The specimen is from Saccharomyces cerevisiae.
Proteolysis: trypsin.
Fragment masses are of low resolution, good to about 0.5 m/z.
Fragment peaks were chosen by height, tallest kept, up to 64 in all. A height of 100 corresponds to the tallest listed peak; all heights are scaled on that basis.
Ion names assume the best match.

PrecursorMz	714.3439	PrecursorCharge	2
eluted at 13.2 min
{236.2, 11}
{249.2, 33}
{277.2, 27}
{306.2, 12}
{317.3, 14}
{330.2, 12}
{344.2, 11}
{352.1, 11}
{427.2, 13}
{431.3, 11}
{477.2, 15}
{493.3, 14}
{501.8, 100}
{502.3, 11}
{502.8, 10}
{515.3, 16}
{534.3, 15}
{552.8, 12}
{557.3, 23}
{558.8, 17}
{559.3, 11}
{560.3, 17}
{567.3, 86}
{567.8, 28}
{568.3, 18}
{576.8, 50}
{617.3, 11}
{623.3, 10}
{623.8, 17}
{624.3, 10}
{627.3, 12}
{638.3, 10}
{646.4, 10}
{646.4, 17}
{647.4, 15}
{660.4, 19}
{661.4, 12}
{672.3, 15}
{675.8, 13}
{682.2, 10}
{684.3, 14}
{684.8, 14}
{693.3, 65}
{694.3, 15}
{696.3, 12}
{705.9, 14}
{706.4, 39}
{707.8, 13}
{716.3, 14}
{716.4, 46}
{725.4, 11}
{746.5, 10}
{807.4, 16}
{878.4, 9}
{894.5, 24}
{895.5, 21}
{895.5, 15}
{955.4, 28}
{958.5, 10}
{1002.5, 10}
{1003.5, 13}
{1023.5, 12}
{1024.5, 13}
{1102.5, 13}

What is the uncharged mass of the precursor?
M = (m/z − 1.00728) × 2 = 1426.673 Da.

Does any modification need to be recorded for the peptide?
No modifications to list.

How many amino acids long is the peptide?
Peptide length = 12 residues.

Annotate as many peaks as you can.
317.3,y3
431.3,y4
660.4,y6
807.4,y7
894.5,y8
1023.5,y9
277.2,b2
534.3,b4
567.3,y10-H2O++
249.2,a2

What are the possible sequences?
YIQESFDNNGLK
Estimated probability: 99%

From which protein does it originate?
Putative zinc metalloprotease TRE2 (TRE2, Q08693), residues 201 to 212.